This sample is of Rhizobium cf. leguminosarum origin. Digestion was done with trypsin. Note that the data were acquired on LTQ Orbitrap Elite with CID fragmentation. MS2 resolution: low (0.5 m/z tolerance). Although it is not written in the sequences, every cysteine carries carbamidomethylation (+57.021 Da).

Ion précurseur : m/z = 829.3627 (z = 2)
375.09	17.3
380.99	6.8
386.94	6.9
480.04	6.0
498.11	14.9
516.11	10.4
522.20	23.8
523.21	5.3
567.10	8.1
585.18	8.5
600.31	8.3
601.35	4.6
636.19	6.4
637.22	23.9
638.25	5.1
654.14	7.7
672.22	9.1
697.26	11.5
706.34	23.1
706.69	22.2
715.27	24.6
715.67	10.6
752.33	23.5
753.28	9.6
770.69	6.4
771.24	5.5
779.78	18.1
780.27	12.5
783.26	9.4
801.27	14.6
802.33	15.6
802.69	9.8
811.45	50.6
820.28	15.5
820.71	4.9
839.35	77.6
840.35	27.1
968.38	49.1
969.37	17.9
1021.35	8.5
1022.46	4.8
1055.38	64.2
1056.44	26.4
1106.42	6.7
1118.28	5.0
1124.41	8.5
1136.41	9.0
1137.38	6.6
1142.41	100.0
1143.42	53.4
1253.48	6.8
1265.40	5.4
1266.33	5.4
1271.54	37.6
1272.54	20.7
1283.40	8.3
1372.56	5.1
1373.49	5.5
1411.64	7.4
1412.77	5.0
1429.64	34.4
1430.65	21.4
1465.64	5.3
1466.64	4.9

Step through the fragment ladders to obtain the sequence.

Precursor (2+) at m/z 829.3627: neutral mass 1656.711 Da.

y ions, from the C-terminus, starting at water plus a proton (19.018):
y ion 375.09: +356.07 = an unread stretch
y ion 522.20: +147.11 = F
y ion 637.22: +115.02 = D
y ion 752.33: +115.11 = D
y ion 839.35: +87.02 = S
y ion 968.38: +129.03 = E
y ion 1055.38: +87.00 = S
y ion 1142.41: +87.03 = S
y ion 1271.54: +129.13 = E
y ion 1372.56: +101.02 = T
y ion 1429.64: +57.08 = G
Last y -> MH+ (whole peptide): 228.08 = a gap that may be D + L/I, or E + V, or M + P, or N + N (this step gives no order)

b-ion series, N-terminus onward, starting at 1.007 (a proton):
b ion 516.11: +515.10 = an unread stretch
b ion 1021.35: +505.24 = an unread stretch
b ion 1136.41: +115.06 = D
b ion 1283.40: +146.99 = F
From the last b ion to the whole peptide (MH+, less water): 356.31 = an unread stretch

From these steps alone: [228.08]GTESSESDDF[356.07].

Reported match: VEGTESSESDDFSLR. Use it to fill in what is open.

228.08: VE, 228.111 by calculation
356.07: SLR, 356.217 by calculation
The whole peptide comes to 1656.711 Da, against 1656.711 measured.

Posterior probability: 0.99
What each peak is: 375.09 is y3, 522.20 is y4, 637.22 is y5, 752.33 is y6, 839.35 is y7, 968.38 is y8, 1055.38 is y9, 1142.41 is y10, 1271.54 is y11, 636.19 is y11++, 1372.56 is y12, 1429.64 is y13, 715.27 is y13++, 779.78 is y14++, 516.11 is b5, 1021.35 is b10, 1136.41 is b11, 1283.40 is b12, 1124.41 is y10-H2O, 1253.48 is y11-H2O, 1411.64 is y13-H2O, 706.34 is y13-H2O++, 498.11 is b5-H2O, 585.18 is b6-H2O, 672.22 is b7-H2O, 801.27 is b8-H2O, 1118.28 is b11-H2O, 1265.40 is b12-H2O, 1465.64 is b14-H2O, 820.28 is precursor-H2O++, 523.21 is y4 iso1, 638.25 is y5 iso1, 753.28 is y6 iso1, 840.35 is y7 iso1, 969.37 is y8 iso1, 1022.46 is b10 iso1, 1056.44 is y9 iso1, 1137.38 is b11 iso1, 1143.42 is y10 iso1, 1272.54 is y11 iso1, 1373.49 is y12 iso1, 1412.77 is y13-H2O iso1, 1430.65 is y13 iso1, 1466.64 is b14-H2O iso1